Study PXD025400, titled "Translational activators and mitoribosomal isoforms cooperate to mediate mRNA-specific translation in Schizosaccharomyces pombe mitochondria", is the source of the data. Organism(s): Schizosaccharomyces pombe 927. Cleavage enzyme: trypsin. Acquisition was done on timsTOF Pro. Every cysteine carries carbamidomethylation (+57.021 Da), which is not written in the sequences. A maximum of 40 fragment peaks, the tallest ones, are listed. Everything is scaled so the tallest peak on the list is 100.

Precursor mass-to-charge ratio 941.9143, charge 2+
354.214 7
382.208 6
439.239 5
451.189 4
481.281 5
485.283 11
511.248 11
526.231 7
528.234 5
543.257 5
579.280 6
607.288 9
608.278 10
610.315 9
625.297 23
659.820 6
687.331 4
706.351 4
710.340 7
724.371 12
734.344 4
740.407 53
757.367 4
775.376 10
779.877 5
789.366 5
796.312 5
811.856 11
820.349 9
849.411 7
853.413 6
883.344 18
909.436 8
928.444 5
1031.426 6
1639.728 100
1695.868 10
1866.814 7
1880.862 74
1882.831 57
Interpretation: ENPGAGVVEFSTEEDM[Oxidation]R [highly likely, 90%]
Modifications: oxidation on M16 | Chemical formula: C77H119N21O32S | Calculated monoisotopic mass: 1881.8051 Da | Error: +4.8 ppm | Share of listed intensity explained: 50% | Residues the ladder does not order: E1-N2, P3-G6, T12-R17
Ions assigned: 382.208 [internal PGAGV], 451.189 [b5-H2O], 481.281 [internal PGAGVV], 526.231 [b6], 607.288 [b7-H2O], 608.278 [b7-NH3], 625.297 [b7], 706.351 [b8-H2O], 724.371 [b8], 796.312 [y6], 811.856 [y15-NH3²⁺], 853.413 [b9], 883.344 [y7], 1639.728 [y15], 1882.831 [parent]